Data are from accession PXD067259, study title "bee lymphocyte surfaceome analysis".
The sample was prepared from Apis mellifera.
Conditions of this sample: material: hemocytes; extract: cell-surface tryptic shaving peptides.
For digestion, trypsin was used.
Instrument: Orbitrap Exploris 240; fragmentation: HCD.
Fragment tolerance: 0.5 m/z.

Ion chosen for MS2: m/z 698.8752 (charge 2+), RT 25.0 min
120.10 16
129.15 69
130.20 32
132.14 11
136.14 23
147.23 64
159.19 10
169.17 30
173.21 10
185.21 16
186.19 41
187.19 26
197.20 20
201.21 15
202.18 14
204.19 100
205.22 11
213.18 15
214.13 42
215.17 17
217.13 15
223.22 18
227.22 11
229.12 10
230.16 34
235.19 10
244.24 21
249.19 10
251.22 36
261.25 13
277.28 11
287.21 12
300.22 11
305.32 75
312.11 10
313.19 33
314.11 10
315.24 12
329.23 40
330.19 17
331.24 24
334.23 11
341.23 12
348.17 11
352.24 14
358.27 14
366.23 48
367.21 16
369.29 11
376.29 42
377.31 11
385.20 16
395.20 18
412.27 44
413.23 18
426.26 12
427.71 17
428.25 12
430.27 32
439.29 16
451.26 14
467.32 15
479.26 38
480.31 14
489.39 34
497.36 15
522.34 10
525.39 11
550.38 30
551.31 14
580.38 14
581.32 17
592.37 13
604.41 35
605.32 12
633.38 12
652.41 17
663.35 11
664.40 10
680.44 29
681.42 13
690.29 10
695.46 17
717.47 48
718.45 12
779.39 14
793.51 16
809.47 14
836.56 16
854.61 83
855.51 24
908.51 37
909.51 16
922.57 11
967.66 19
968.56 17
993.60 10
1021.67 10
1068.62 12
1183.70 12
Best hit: VNDTIHLDIATGK
Chance of being right: 99%
Elemental formula: C60H101N17O21; Explained intensity: 50%; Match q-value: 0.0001; Order not fixed by the main ion series: V1-N2
Matched peaks: {"y1-H2O": 129.15, "y1": 147.23, "a2": 186.19, "b2-NH3": 197.20, "y2": 204.19, "b2": 214.13, "y3-H2O": 287.21, "y3": 305.32, "b3-NH3": 312.11, "b3": 329.23, "y4-H2O": 358.27, "y4": 376.29, "y4+i": 377.31, "b4-H2O": 412.27, "b4": 430.27, "y5": 489.39, "b5-H2O": 525.39, "y11^2": 592.37, "y6": 604.41, "y6+i": 605.32, "b6-NH3": 663.35, "b6": 680.44, "b6+i": 681.42, "y7": 717.47, "y7+i": 718.45, "b7": 793.51, "y8-H2O": 836.56, "y8": 854.61, "y8+i": 855.51, "b8": 908.51, "b8+i": 909.51, "y9": 967.66, "b9": 1021.67, "y10": 1068.62, "y11": 1183.70}